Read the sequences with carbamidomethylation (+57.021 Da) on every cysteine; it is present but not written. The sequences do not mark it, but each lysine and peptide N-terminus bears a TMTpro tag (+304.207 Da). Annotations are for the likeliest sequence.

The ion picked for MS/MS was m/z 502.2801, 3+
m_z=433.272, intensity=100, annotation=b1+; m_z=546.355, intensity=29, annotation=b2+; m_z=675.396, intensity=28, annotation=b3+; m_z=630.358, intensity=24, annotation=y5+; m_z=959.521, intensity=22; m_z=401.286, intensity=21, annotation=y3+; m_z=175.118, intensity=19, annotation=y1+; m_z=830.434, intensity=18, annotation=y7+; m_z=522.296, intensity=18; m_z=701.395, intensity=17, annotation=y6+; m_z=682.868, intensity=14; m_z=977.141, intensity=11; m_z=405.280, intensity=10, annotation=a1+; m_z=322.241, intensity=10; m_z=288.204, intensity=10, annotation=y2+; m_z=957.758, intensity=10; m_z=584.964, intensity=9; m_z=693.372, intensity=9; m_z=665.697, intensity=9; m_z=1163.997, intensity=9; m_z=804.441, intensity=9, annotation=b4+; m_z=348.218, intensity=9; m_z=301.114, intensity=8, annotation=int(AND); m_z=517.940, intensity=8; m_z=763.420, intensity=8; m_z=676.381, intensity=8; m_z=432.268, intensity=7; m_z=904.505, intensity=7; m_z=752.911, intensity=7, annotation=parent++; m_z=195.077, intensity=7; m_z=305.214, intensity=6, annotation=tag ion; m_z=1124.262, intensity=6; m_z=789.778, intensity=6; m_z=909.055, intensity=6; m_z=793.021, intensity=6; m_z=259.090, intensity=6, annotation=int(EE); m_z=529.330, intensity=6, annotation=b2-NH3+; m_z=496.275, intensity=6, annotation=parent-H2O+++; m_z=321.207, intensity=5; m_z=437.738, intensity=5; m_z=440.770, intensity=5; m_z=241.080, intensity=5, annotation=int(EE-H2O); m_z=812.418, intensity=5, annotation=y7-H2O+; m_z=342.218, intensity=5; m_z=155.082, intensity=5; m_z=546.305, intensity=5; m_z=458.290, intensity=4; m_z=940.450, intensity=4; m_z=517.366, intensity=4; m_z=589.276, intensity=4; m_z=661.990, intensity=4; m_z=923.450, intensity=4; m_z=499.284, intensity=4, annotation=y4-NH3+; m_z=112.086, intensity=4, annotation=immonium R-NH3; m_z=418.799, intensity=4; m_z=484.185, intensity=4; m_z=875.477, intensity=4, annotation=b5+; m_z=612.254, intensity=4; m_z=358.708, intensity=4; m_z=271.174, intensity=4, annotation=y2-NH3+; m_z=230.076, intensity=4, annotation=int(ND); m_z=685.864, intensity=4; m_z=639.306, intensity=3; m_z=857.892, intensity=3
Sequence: QLEEANDLLR
Confidence: 99%
Calculated mass: 1503.8218 Da
Mass error: -2.2 ppm
Cleavages seen: 8 of 9
Protein match: Rho-associated protein kinase 1 (ROCK1, Q13464)
Protein's organism: Homo sapiens
Measured neutral mass: 1503.818 Da
Residues whose order the peaks leave open: N6-D7

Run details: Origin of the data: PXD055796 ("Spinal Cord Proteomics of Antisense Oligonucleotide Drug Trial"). The material is from Homo sapiens. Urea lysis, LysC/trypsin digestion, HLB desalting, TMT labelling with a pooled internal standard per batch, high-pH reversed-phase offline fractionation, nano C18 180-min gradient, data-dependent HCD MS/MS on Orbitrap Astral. The proteins had been digested by trypsin. Data were collected with HCD fragmentation on Orbitrap Astral.